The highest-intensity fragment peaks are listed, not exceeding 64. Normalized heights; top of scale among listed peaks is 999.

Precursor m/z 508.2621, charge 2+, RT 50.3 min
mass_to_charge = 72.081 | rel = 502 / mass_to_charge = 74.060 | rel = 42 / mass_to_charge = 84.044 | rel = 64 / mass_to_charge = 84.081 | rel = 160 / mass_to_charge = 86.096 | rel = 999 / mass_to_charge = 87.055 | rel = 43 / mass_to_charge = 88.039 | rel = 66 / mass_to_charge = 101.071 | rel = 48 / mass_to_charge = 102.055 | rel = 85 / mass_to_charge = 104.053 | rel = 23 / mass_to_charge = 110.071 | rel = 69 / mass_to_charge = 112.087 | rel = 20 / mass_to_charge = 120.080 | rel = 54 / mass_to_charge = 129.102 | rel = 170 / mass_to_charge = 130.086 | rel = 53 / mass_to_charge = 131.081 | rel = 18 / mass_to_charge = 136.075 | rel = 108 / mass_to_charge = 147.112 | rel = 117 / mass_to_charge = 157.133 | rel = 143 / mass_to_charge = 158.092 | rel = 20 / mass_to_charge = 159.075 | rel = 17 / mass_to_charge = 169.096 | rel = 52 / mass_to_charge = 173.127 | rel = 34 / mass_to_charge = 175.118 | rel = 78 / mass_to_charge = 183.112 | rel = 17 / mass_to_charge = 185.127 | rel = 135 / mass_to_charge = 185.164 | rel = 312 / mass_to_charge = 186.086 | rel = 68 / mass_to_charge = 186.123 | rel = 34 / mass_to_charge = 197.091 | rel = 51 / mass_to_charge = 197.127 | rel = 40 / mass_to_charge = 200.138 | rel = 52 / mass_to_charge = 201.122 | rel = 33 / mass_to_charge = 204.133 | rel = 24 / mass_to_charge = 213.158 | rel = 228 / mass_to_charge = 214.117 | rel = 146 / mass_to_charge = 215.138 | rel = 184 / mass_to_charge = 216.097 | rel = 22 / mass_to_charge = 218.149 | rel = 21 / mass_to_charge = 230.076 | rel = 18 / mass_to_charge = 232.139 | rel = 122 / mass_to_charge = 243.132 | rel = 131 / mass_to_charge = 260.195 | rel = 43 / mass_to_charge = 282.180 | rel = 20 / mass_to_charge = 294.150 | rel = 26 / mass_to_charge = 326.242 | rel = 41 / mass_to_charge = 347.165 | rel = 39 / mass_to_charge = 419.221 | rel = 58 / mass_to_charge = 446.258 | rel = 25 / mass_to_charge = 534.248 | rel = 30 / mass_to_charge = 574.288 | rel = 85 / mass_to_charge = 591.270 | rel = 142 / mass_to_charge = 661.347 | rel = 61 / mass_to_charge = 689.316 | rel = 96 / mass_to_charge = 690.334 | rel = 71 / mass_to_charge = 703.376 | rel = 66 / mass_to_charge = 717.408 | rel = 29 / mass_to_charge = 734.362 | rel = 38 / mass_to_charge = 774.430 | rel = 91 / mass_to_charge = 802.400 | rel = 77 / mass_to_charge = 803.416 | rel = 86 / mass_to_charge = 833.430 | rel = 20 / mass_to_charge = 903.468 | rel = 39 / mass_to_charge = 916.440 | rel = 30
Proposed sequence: VNLDNLDGR
Match confidence: secure, 99%
Other possibilities: -
Precursor mass error: +0.2 ppm
Explained intensity: 41%
Bond coverage: 7 of 8
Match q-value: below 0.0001
Protein: Filamin B (FLNB, A0A671XTP3)
Residues: 955-963
Order taken from the database: N5-L6
Ion assignments:
72.081 → immonium V
86.096 → immonium L/I
87.055 → immonium N
88.039 → immonium D
112.087 → immonium R-NH3
158.092 → y1-NH3
175.118 → y1
186.123 → a2
197.091 → b2-NH3
214.117 → b2
232.139 → y2
347.165 → y3
574.288 → y5
689.316 → y6
802.400 → y7
916.440 → y8
Probable second peptide in the scan: LELSQGELK, 2+, precursor 508.79. Ions: y1 147.112, b2 243.132, y2 260.195, y4 446.258, y6 661.347, y7 774.430, y8 903.468

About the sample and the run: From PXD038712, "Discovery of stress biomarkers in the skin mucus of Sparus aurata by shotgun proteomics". Species sampled: Sparus aurata. Experimental condition: material: skin mucus; treatment: hypoxia. The peptides come from proteins digested with trypsin. MS instrument: Q Exactive.